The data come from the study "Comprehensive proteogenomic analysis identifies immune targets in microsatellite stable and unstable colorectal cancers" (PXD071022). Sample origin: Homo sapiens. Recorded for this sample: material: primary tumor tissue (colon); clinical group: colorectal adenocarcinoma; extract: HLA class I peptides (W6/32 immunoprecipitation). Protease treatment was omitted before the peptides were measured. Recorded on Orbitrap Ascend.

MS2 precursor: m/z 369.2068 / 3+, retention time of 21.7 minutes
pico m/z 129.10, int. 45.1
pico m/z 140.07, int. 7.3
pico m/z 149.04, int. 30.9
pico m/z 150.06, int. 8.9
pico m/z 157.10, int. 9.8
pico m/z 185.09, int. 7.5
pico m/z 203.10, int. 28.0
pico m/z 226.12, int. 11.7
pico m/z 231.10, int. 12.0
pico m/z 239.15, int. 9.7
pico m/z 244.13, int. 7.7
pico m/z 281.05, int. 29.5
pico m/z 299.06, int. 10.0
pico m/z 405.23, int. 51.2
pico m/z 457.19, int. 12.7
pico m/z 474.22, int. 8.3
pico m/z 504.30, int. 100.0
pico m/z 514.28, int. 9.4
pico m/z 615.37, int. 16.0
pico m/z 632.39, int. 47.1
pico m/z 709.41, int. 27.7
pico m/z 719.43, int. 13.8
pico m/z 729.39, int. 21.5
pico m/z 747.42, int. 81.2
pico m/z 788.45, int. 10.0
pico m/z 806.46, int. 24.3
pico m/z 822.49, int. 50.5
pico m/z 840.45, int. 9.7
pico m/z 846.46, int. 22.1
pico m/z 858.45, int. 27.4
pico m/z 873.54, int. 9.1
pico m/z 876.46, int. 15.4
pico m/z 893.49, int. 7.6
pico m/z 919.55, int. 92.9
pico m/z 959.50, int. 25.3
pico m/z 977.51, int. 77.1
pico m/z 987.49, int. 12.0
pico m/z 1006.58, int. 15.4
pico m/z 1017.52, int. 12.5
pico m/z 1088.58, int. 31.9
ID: KTEDKVRVM
Probability correct: 99%
Mods: none
Calculated mass: 1104.5961 Da
Intensity explained: 50%
Bond coverage: 7 of 8
Protein: Caspase-4 (CASP4, P49662)
Position in protein: 49-57
Precursor neutral mass: 1104.599 Da
Fragment annotation: y4+ at 504.30; y6+ at 747.42; y8+ at 977.51; y3+ at 405.23; y5+ at 632.39; TE-CO internal at 203.10; y7-H2O+ at 858.45; y8-H2O+ at 959.50; y5-NH3+ at 615.37; y7+ at 876.46; b4-NH3+ at 457.19; TE internal at 231.10; b7-NH3+ at 840.45; y1+ at 150.06; b4+ at 474.22; DK internal at 244.13